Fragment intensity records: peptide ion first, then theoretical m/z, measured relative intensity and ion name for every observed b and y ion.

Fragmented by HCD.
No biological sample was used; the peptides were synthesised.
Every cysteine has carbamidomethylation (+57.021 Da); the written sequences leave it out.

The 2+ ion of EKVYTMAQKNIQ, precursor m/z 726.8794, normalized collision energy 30
m=147.076;h=879[y1]  m=258.145;h=343[b2]  m=260.160;h=253[y2]  m=357.213;h=999[b3]  m=374.203;h=60[y3]  m=502.298;h=358[y4]  m=520.277;h=224[b4]  m=597.303;h=194[b10++]
m=621.324;h=119[b5]  m=630.357;h=224[y5]  m=653.845;h=268[b11++]  m=662.358;h=149[y11++]  m=701.394;h=418[y6]  m=752.365;h=89[b6]  m=823.402;h=75[b7]  m=832.435;h=313[y7]
m=933.482;h=388[y8]  m=951.460;h=164[b8]  m=1079.555;h=179[b9]  m=1096.546;h=477[y9]  m=1193.598;h=119[b10]  m=1195.614;h=194[y10]  m=1306.682;h=89[b11]

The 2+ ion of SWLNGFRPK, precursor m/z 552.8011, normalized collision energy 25
m=147.113;h=589[y1]  m=244.166;h=190[y2]  m=274.119;h=999[b2]  m=387.203;h=170[b3]  m=400.267;h=60[y3]  m=416.245;h=220[y7++]  m=509.285;h=290[y8++]  m=558.267;h=60[b5]
m=604.357;h=260[y5]  m=718.399;h=809[y6]  m=831.484;h=719[y7]  m=861.437;h=170[b7]  m=958.489;h=190[b8]

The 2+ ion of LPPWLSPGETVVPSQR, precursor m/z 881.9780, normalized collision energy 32
m=175.119;h=30[y1]  m=211.144;h=150[b2]  m=308.197;h=50[b3]  m=487.262;h=200[y4]  m=494.276;h=190[b4]  m=535.285;h=10[y10++]  m=586.331;h=40[y5]  m=607.360;h=110[b5]
m=685.399;h=20[y6]  m=694.392;h=50[b6]  m=776.910;h=60[y14++]  m=786.447;h=50[y7]  m=825.436;h=999[y15++]  m=915.489;h=10[y8]  m=972.511;h=30[y9]  m=1069.564;h=460[y10]
m=1156.596;h=380[y11]  m=1269.680;h=140[y12]  m=1276.694;h=10[b12]  m=1455.759;h=50[y13]  m=1552.812;h=360[y14]

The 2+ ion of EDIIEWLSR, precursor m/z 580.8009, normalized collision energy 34
m=175.119;h=110[y1]  m=245.077;h=450[b2]  m=262.151;h=170[y2]  m=358.161;h=180[b3]  m=375.235;h=200[y3]  m=471.245;h=20[b4]  m=561.314;h=629[y4]  m=690.357;h=999[y5]
m=803.441;h=699[y6]  m=916.525;h=170[y7]  m=1031.552;h=50[y8]

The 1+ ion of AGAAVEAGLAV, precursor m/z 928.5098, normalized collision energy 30
m=189.123;h=140[y2]  m=200.103;h=290[b3]  m=271.140;h=889[b4]  m=370.208;h=689[b5]  m=430.266;h=110[y5]  m=499.251;h=749[b6]  m=570.288;h=669[b7]  m=627.310;h=999[b8]
m=740.394;h=799[b9]  m=811.431;h=330[b10]

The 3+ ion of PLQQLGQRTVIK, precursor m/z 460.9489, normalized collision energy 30
m=147.113;h=460[y1]  m=211.144;h=270[b2]  m=260.197;h=190[y2]  m=339.203;h=150[b3]  m=359.265;h=20[y3]  m=401.251;h=90[y7++]  m=457.793;h=110[y8++]  m=460.313;h=30[y4]
m=467.261;h=120[b4]  m=511.791;h=380[b9++]  m=521.822;h=240[y9++]  m=561.325;h=190[b10++]  m=580.345;h=40[b5]  m=585.851;h=899[y10++]  m=616.414;h=30[y5]  m=617.867;h=40[b11++]
m=642.393;h=999[y11++]  m=744.473;h=30[y6]  m=765.425;h=10[b7]  m=801.494;h=190[y7]  m=914.578;h=160[y8]  m=1042.637;h=100[y9]  m=1121.643;h=40[b10]

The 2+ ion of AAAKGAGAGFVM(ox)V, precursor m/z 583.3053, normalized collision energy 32
m=118.086;h=20[y1]  m=143.081;h=80[b2]  m=214.119;h=20[b3]  m=265.122;h=999[y2]  m=328.180;h=20[b9++]  m=342.214;h=30[b4]  m=364.190;h=180[y3]  m=399.235;h=50[b5]
m=401.714;h=140[b10++]  m=451.248;h=70[b11++]  m=470.272;h=90[b6]  m=511.258;h=20[y4]  m=524.766;h=20[b12++]  m=527.294;h=50[b7]  m=568.280;h=10[y5]  m=598.331;h=80[b8]
m=655.352;h=300[b9]  m=696.339;h=20[y7]  m=802.421;h=699[b10]  m=901.489;h=380[b11]  m=952.492;h=20[y10]  m=1023.529;h=20[y11]  m=1048.524;h=30[b12]

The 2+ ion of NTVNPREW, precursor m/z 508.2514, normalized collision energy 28
m=205.097;h=40[y1]  m=216.098;h=390[b2]  m=315.166;h=120[b3]  m=334.140;h=20[y2]  m=351.172;h=30[y5++]  m=400.706;h=20[y6++]  m=429.209;h=40[b4]  m=451.230;h=20[y7++]
m=490.241;h=30[y3]  m=526.262;h=10[b5]  m=587.294;h=659[y4]  m=682.363;h=10[b6]  m=701.337;h=999[y5]  m=800.405;h=739[y6]  m=811.406;h=30[b7]  m=901.453;h=30[y7]

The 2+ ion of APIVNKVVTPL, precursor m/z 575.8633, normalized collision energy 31
m=169.097;h=170[b2]  m=229.155;h=999[y2]  m=282.181;h=100[b3]  m=330.202;h=130[y3]  m=381.250;h=50[b4]  m=495.293;h=40[b5]  m=540.345;h=90[y10++]  m=623.388;h=70[b6]
m=722.456;h=80[b7]  m=770.477;h=50[y7]  m=821.524;h=100[b8]  m=869.545;h=70[y8]  m=922.572;h=190[b9]  m=982.630;h=40[y9]

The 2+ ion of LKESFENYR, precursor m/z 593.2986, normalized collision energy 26
m=175.119;h=20[y1]  m=242.186;h=270[b2]  m=338.182;h=20[y2]  m=371.229;h=150[b3]  m=452.225;h=50[y3]  m=458.261;h=20[b4]  m=536.757;h=450[y8++]  m=581.268;h=80[y4]
m=605.329;h=20[b5]  m=728.336;h=100[y5]  m=734.372;h=10[b6]  m=815.368;h=370[y6]  m=944.411;h=999[y7]  m=1072.506;h=20[y8]

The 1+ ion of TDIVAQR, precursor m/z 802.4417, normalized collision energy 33
m=175.119;h=340[y1]  m=217.082;h=60[b2]  m=303.178;h=60[y2]  m=330.166;h=290[b3]  m=374.215;h=50[y3]  m=429.234;h=100[b4]  m=500.271;h=60[b5]  m=586.367;h=999[y5]
m=701.394;h=40[y6]